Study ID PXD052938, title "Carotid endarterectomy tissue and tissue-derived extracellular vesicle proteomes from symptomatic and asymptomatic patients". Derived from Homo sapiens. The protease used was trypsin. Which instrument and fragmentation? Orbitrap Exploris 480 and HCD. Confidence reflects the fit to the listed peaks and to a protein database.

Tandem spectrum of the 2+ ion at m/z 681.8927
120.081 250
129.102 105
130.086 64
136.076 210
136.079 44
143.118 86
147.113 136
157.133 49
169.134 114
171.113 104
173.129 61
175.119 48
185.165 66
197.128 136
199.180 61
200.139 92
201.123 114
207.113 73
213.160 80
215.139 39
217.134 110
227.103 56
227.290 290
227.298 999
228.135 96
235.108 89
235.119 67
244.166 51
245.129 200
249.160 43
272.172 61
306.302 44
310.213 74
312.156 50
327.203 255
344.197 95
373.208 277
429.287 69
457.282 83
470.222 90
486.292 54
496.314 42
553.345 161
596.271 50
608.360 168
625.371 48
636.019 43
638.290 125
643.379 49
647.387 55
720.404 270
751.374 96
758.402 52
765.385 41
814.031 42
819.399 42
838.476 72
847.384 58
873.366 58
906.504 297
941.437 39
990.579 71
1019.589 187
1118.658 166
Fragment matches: y1 147.113, y3 373.208, y4 486.292, y6 720.404, y8 906.504, y9 1019.589, y10 1118.658, y11++ 608.360, b2 245.129, b3 344.197, b4 457.282, b6 643.379, b9 990.579, y1-H2O 129.102, y1-NH3 130.086, b6-H2O 625.371, a2 217.134, a4 429.287, PVI internal 310.213, PVISV internal 496.314, imm(F) 120.081
Candidates, best first:
- FPVISVPHLPEK	secure
Modifications: none
Calculated mass: 1361.7707 Da
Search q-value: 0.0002
From protein: Sorting nexin-18 (SNX18, Q96RF0)
Location: 327-338
Organism: Homo sapiens
Order taken from the database: S5-V6, P7-H8, P10-E11